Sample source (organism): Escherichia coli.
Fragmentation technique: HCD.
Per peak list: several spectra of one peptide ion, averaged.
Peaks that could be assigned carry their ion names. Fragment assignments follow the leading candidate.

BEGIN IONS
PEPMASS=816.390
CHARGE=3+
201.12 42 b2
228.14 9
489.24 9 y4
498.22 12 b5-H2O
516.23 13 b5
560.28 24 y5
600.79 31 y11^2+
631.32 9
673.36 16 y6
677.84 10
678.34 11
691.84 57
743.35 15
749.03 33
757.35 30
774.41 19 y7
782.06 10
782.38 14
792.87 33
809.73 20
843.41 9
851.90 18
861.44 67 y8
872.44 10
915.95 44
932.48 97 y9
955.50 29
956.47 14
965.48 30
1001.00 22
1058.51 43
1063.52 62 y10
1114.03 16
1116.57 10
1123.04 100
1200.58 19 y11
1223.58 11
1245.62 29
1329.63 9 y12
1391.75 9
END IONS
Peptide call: TVEDAVKDM[Oxidation]LEHMASTLAQGER
Confidence: 0.99
Not ruled out: nothing close
Theoretical neutral mass: 2446.1468 Da | Bonds covered: 11 of 21